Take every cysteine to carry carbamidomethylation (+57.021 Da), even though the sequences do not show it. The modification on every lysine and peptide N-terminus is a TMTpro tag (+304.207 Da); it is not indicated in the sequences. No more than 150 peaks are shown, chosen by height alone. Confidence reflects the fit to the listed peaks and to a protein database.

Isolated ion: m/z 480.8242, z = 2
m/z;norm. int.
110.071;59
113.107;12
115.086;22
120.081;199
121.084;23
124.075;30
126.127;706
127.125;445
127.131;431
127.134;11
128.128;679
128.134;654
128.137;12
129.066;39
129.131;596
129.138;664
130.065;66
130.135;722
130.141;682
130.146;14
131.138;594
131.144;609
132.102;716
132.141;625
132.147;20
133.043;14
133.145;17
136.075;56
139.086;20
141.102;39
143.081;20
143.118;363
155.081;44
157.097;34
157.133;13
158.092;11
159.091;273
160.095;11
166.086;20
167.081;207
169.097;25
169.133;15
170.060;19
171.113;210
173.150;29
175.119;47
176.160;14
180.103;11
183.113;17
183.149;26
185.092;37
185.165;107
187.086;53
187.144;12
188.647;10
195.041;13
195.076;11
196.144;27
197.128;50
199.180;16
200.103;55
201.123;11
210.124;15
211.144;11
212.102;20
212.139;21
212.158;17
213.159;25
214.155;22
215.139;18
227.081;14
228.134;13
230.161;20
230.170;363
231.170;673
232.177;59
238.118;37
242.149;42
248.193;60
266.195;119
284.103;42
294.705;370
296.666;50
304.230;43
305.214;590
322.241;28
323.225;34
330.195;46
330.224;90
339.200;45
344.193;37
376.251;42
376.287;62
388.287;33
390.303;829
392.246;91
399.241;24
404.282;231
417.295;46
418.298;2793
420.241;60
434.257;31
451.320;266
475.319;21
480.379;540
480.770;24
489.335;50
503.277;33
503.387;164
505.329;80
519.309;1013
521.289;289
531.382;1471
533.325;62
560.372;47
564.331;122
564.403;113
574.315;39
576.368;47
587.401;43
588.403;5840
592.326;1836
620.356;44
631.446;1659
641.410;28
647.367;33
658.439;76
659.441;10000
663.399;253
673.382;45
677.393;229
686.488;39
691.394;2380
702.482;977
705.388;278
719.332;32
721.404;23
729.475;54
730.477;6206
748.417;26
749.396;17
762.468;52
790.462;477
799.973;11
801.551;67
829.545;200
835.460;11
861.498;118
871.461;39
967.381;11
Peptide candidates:
1) LLGAAVI: 30%
2) LIGAAVI: 30%
3) LLGAAVL: 30%
I/L variants: identical fragment masses.
Peak assignments under the best match:
231.170 y2+
418.298 b1+
531.382 b2+
588.403 b3+
659.441 b4+
730.477 b5+
829.545 b6+
213.159 y2-H2O+
390.303 a1+
503.387 a2+
631.446 a4+
702.482 a5+
801.551 a6+
115.086 internal AA-CO
129.066 internal GA
143.081 internal AA
143.118 internal LG-CO
171.113 internal LG
200.103 internal GAA
242.149 internal LGA
305.214 whole tag
126.127 reporter
127.125 reporter
127.131 reporter
127.134 reporter
128.128 reporter
128.134 reporter
128.137 reporter
129.131 reporter
129.138 reporter
130.135 reporter
130.141 reporter
130.146 reporter
131.138 reporter
131.144 reporter
132.141 reporter
132.147 reporter
133.145 reporter

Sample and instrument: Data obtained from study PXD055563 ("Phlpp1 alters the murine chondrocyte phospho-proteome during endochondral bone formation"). Origin (species): Mus musculus. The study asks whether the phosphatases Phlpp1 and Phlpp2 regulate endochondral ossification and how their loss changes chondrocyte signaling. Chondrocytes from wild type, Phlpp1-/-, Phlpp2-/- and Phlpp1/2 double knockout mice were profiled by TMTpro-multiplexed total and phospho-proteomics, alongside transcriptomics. Sample conditions: material: chondrocytes; extract: total protein (unenriched); fraction: 05. Digested with trypsin. Acquisition instrument: Orbitrap Fusion Lumos.